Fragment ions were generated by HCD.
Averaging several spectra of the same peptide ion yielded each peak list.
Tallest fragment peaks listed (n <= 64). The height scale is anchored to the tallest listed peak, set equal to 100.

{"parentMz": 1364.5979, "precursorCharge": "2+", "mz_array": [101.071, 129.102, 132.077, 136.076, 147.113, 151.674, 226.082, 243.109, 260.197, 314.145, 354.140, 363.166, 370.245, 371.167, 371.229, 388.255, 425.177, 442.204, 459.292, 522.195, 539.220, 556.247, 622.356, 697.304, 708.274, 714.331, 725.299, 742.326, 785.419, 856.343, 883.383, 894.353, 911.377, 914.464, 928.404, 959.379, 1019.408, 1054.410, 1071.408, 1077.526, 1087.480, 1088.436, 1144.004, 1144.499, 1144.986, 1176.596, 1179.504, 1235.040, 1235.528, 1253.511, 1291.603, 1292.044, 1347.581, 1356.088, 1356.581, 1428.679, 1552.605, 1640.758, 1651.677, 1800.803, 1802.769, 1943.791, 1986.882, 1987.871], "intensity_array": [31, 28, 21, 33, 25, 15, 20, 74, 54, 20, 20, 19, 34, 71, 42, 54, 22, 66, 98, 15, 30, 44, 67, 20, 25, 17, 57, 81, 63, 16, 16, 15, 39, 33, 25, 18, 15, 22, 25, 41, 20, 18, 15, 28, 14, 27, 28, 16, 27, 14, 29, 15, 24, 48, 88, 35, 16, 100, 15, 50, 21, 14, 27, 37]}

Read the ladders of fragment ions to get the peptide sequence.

At charge 2+, a precursor m/z of 1364.5979 gives a neutral mass of 2727.181 Da.

Reading the y ions from the C-terminus, with water plus a proton (19.018) as the start:
y1 147.113: +128.095 = K
y2 260.197: +113.084 = L/I
y3 388.255: +128.058 = Q
y4 459.292: +71.037 = A
y5 622.356: +163.064 = Y
y6 785.419: +163.063 = Y
y7 914.464: +129.045 = E
y8 1077.526: +163.062 = Y
y9 1176.596: +99.070 = V
y11 1428.679: +252.083 = maybe D + H; order not shown
y13 1640.758: +212.079 = maybe D + P; order not shown
y? 1800.803: +160.045 = maybe C + G; order not shown
y? 1986.882: +186.079 = W
MH+ - last y ion: 741.31 = an open gap

b-ion ladder, read starting at the N-terminus, from a single proton (1.007):
b2 243.109: +242.102 = maybe N + Q; order not shown
b3 371.167: +128.058 = Q
b4 442.204: +71.037 = A
b5 556.247: +114.043 = N
b6 742.326: +186.079 = W
b7 928.404: +186.078 = W
b? 1088.436: +160.032 = maybe C + G; order not shown
b? 1552.605: +464.169 = an open gap
b? 1651.677: +99.072 = V
b? 1943.791: +292.114 = maybe E + Y; order not shown

Combined: (242.102 Da)QANWW(160.032 Da)(212.079 Da)(252.083 Da)VYEYYAQLK. These steps give only the mass of each gap. Each L may be isoleucine.

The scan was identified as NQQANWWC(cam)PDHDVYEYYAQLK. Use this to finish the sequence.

NQ weighs 242.102, for the gap of 242.102.
C(cam) weighs 160.031, for the gap of 160.032.
PD weighs 212.080, for the gap of 212.079.
HD weighs 252.086, for the gap of 252.083.
Whole peptide: calculated 2727.181 Da, measured 2727.181.

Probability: 99%
Fragment annotation:
y13 1640.758
y4 459.292
precursor-17^2 iso1 1356.581
b6 742.326
b2 243.109
b3 371.167
y5 622.356
b4 442.204
y6 785.419
b6-17 725.299
y2 260.197
y3 388.255
y14 1800.803
precursor-17^2 1356.088
b5 556.247
y3-17 371.229
y8 1077.526
b7-17 911.377
y15 iso1 1987.871
y11 1428.679
y3-18 370.245
imm. Y 136.076
y7 914.464
imm. Q 101.071
b5-17 539.220
y1-18 129.102
y17^2 iso1 1144.499
y15 1986.882
y9 1176.596
y1 147.113
b7 928.404
b8-17 1071.408
b4-17 425.177
b2-17 226.082
b3-17 354.140
int(QAN) 314.145
int(YAQ) 363.166
b8 1088.436
a6 714.331
b12 1552.605
b13 1651.677
y17^2 1144.004
b15 1943.791
y17^2 iso2 1144.986